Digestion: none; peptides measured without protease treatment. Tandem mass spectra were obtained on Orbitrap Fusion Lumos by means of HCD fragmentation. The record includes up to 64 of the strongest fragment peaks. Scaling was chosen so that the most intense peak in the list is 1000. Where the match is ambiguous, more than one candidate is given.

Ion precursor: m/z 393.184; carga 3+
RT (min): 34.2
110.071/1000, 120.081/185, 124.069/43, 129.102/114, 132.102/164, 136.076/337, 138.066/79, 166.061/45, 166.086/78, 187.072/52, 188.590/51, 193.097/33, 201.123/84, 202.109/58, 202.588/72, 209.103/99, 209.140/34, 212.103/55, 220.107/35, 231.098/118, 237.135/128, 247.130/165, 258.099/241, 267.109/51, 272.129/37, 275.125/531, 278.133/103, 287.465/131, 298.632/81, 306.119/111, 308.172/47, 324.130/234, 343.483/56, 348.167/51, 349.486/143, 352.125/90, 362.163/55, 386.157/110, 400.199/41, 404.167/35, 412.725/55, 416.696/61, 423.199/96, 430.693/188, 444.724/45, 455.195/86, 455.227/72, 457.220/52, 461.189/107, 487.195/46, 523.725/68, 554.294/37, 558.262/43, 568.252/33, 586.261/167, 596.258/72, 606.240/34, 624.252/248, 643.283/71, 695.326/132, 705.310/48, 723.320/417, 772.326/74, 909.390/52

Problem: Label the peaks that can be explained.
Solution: 132.102 y1 +L, 247.130 y2 +D, 455.227 y4 +HA, 554.294 y5 +V, 275.125 b2 +HH, 138.066 b2^2+, 404.167 b3 +E, 202.588 b3^2+, 461.189 b4 +G, 231.098 b4^2+, 624.252 b5 +Y, 723.320 b6 +V, 362.163 b6^2+, 430.693 b7^2+ +H, 523.725 b9^2+ +AD, 386.157 b3-H2O, 606.240 b5-H2O, 705.310 b6-H2O, 596.258 a5, 695.326 a6, 187.072 int(EG), 209.103 int(HA), 209.140 int(VH-CO), 237.135 int(VH), 267.109 int(HE), 306.119 int(HEG-H2O), 308.172 int(VHA), 324.130 int(HEG), 400.199 int(YVH), 423.199 int(VHAD), 457.220 int(GYVH), 487.195 int(HEGY), 110.071 H immonium, 136.076 Y immonium

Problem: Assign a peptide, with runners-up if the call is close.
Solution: HHEGYVHADL (near certain)

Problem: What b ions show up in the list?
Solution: b2, b3, b4, b5, b6, b7 and b9.

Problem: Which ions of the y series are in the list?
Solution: y1, y2, y4 and y5.